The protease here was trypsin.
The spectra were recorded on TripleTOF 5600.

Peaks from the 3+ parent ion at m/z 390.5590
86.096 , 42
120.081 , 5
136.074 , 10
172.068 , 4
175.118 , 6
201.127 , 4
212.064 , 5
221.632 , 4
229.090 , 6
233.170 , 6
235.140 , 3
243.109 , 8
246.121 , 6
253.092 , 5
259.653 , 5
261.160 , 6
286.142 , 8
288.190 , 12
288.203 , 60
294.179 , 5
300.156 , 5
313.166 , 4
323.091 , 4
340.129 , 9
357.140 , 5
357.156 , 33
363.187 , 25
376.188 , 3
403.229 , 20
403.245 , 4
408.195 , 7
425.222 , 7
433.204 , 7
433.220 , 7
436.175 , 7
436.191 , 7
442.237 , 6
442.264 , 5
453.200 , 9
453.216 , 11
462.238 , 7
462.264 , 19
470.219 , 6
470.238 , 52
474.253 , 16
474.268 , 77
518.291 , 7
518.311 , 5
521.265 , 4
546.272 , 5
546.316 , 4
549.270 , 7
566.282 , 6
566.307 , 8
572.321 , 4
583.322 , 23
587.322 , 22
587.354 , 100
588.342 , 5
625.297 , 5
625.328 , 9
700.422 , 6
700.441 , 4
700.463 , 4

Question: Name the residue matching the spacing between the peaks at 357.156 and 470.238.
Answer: That is a gap of 113.082, so it matches leucine or isoleucine (L/I) (residue mass 113.084).

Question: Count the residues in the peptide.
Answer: It has 11 residues.

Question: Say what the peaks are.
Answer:
y1	175.118
y2	288.203
y3	403.229
y4	474.268
y5	587.354
y5^2	294.179
y6	700.441
b3	229.090
b4	357.156
b5	470.238
b6	583.322
b3-17	212.064
b4-17	340.129
b5-17	453.216
internal-GGQ	243.109
internal-IAD	300.156
imm L/I	86.096

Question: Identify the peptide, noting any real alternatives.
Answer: NGGQILIADLR
Certainty: 99%
Alternative assignments: n/a